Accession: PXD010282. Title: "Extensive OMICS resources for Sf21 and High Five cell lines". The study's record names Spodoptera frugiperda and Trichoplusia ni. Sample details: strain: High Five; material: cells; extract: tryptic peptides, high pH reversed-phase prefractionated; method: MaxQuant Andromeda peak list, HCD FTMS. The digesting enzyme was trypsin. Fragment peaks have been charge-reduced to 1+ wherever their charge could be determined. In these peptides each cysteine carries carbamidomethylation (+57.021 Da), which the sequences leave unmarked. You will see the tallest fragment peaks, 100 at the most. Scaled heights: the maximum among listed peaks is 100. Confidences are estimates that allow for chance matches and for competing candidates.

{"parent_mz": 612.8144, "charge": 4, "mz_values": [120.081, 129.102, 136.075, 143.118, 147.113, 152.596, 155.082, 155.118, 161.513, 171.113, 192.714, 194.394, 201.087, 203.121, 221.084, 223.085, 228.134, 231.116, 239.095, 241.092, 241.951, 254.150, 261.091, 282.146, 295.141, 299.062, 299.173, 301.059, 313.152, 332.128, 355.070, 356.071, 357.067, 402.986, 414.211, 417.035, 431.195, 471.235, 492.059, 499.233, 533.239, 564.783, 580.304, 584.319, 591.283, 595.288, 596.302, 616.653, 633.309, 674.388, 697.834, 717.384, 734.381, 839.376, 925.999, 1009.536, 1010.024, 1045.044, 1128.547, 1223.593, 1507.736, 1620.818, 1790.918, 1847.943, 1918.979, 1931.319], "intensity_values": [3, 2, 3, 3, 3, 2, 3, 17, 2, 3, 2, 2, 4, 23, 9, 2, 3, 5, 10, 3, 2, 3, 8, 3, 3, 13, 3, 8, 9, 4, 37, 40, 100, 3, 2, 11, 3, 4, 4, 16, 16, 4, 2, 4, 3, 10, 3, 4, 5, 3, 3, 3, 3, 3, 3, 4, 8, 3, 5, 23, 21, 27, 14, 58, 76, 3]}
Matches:
1. VMEAVAGGLLLEHGPGLRDPCEK (99%)
Modified residues: only the fixed ones
Molecular formula: C105H174N30O33S2
Calculated mass: 2447.2301 Da
Mass error: -0.7 ppm
Explained intensity: 41%
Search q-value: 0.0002
Source protein: Zinc finger RNA-binding protein isoform X1 (LOC113503285, A0A7E5WJM6)
Protein's organism: Trichoplusia ni
Observed mass: 2447.228 Da
Peak labels:
y_18 1918.979
y_17 1847.943
y_14 1620.818
a_2 203.121
y_13 1507.736
y_4 533.239
y_16 1790.918
b_2 231.116
y_10 1128.547
y_11^2 633.309
y_10^2 564.783
int. MEA 332.128
y_17^3 616.653
y_19^2 1009.536
b_4 431.195
y_12^2 697.834
y_20^2 1045.044
int. AVAG 299.173
y_1 147.113
int. VAG 228.134
y_1-H2O 129.102